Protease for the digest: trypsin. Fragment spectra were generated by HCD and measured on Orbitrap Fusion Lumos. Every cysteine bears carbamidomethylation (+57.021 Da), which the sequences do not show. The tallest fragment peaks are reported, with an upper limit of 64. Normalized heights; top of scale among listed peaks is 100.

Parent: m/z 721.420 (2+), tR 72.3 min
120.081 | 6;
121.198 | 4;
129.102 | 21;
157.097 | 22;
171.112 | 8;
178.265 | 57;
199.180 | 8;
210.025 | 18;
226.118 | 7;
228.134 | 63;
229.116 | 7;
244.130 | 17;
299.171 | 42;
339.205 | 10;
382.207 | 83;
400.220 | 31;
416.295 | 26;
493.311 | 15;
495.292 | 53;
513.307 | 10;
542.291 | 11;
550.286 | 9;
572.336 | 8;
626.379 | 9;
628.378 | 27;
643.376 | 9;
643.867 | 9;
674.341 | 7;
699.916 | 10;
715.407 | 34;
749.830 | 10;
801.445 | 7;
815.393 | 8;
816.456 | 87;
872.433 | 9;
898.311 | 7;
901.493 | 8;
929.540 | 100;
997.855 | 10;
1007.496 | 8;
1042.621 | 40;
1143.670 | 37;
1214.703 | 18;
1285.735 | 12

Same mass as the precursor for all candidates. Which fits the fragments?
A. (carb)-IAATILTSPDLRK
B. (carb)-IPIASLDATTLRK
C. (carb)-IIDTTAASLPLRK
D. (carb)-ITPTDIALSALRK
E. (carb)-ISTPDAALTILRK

Answer: A
Per candidate, the matched b and y ions number 17 for A, 4 for B, 4 for C, 4 for D and 5 for E.

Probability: 0.90
Fragment annotation: {"929.540": "y(8)", "816.456": "y(7)", "382.207": "b(4)-H2O", "228.134": "b(2)", "495.292": "b(5)-H2O", "299.171": "b(3)", "1042.621": "y(9)", "1143.670": "y(10)", "715.407": "y(6)", "400.220": "b(4)", "628.378": "y(5)", "416.295": "y(3)", "157.097": "b(1)", "129.102": "a(1)", "1214.703": "y(11)", "244.130": "internal AAT", "1285.735": "y(12)", "513.307": "b(5)", "626.379": "b(6)", "643.376": "y(12)²⁺", "572.336": "y(10)²⁺", "226.118": "internal AAT-H2O", "229.116": "internal DL"}